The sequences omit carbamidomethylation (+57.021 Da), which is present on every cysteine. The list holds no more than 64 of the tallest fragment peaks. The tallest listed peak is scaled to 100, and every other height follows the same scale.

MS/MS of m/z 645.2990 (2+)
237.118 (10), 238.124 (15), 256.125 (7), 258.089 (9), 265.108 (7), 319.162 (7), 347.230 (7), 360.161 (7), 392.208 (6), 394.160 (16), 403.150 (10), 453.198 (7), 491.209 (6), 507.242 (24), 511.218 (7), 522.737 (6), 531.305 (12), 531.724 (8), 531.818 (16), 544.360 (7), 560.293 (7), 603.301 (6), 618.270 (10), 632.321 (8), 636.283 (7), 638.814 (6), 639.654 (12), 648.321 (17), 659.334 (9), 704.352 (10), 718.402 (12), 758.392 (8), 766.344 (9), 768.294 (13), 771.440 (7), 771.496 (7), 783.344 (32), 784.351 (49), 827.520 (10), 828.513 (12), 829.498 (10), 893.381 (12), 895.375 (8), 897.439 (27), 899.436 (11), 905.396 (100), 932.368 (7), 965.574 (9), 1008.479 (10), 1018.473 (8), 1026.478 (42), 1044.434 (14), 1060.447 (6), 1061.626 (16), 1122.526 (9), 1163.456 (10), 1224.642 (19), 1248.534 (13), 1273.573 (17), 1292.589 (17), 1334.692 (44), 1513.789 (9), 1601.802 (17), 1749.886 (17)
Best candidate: TYEIFETSDGK (fairly confident, 90%)
Modified residues: none | Elemental formula: C57H84N12O22 | Error: +0.9 ppm | Explained intensity: 11% | Protein: Testis-specific serine/threonine-protein kinase 1 (Tssk1b, Q61241) | Position in protein: 75-85 | Taxon: Mus musculus | Order taken from the database: T1-E3, T7-S8, D9-K11
Explained peaks:
237.118 10 n/a
238.124 15 n/a
256.125 7 n/a
258.089 9 n/a
265.108 7 n/a
319.162 7 y3
347.230 7 n/a
360.161 7 n/a
392.208 6 n/a
394.160 16 b3
403.150 10 n/a
453.198 7 n/a
491.209 6 n/a
507.242 24 b4
511.218 7 n/a
522.737 6 n/a
531.305 12 n/a
531.724 8 n/a
531.818 16 n/a
544.360 7 n/a
560.293 7 n/a
603.301 6 n/a
618.270 10 y6-H2O
632.321 8 n/a
636.283 7 y6
638.814 6 n/a
639.654 12 n/a
648.321 17 n/a
659.334 9 n/a
704.352 10 n/a
718.402 12 n/a
758.392 8 n/a
766.344 9 n/a
768.294 13 n/a
771.440 7 n/a
771.496 7 n/a
783.344 32 b6
784.351 49 n/a
827.520 10 n/a
828.513 12 n/a
829.498 10 n/a
893.381 12 n/a
895.375 8 n/a
897.439 27 n/a
899.436 11 n/a
905.396 100 n/a
932.368 7 n/a
965.574 9 n/a
1008.479 10 n/a
1018.473 8 n/a
1026.478 42 n/a
1044.434 14 n/a
1060.447 6 n/a
1061.626 16 n/a
1122.526 9 n/a
1163.456 10 n/a
1224.642 19 n/a
1248.534 13 n/a
1273.573 17 n/a
1292.589 17 n/a
1334.692 44 n/a
1513.789 9 n/a
1601.802 17 n/a
1749.886 17 n/a

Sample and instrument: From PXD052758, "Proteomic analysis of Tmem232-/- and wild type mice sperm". Species: Mus musculus. Conditions of this sample: material: sperm from caudal epididymis; time: 8 weeks old; multiplexed genotypes: Tmem232 knockout and wild type. Proteolysis: trypsin. MS/MS acquired on timsTOF Pro. Multiply charged fragments may be listed at their singly charged m/z, since the data were charge-deconvoluted.